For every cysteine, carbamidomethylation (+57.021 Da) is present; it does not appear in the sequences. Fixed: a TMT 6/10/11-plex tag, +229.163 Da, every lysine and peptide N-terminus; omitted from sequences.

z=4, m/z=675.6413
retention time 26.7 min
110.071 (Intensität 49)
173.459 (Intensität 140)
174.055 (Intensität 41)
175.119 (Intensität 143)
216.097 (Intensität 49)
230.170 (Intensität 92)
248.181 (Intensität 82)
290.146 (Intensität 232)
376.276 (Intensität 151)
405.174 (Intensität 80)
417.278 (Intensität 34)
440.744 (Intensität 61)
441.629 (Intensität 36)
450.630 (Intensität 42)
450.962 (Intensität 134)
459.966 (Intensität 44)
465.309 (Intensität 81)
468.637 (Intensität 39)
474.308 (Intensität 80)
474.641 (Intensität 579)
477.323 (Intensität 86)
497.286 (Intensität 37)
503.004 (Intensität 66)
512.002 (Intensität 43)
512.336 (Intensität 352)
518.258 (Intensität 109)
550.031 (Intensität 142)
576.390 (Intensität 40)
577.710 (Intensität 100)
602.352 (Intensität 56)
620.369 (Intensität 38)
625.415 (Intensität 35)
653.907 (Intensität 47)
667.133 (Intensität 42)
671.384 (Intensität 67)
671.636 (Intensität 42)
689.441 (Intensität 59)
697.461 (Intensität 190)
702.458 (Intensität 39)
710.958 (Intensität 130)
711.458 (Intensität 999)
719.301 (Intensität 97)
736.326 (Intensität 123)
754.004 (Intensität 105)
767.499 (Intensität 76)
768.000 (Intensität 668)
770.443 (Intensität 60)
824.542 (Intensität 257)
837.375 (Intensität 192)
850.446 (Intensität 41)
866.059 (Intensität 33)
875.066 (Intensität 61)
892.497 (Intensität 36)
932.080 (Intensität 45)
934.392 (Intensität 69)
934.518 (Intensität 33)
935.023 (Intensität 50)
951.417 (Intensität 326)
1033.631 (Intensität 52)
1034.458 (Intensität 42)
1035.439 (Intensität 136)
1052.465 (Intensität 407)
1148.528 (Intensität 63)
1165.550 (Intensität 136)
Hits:
1. KKGFTTAILTNTW(+31.99)LDDR, probability 90%
Modifications: dioxidation on W13
Elemental formula: C113[13C]12H202N27[15N]3O35
Monoisotopic mass: 2698.5263 Da
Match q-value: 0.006
Protein: Bifunctional epoxide hydrolase 2 (EPHX2, P34913)
Residues: 114-130
Protein's organism: Homo sapiens
Observed mass: 2698.536 Da
Assignments: y1 (175.119) | y2 (290.146) | y3 (405.174) | y4 (518.258) | y5 (736.326) | y6 (837.375) | y7 (951.417) | y8 (1052.465) | y9 (1165.550) | b5^2 (625.415) | b5^3 (417.278) | b6^3 (450.962) | b7^2 (711.458) | b7^3 (474.641) | b8^2 (768.000) | b8^3 (512.336) | b9^2 (824.542) | b9^3 (550.031) | b10^2 (875.066) | b11^2 (932.080) | y5-17 (719.301) | y7-17 (934.392) | y8-18 (1034.458) | y8-17 (1035.439) | y9-17 (1148.528) | b7-18^2 (702.458) | b10-18^2 (866.059) | precursor-17^4 (671.384) | int. TN (216.097) | whole tag (230.170) | precursor-17^4 isotope (671.636)

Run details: The origin of the sample is Homo sapiens. The sample: material: sperm from semen; clinical group: normal. Digested with trypsin. Note that the data were acquired on Orbitrap Fusion with HCD fragmentation.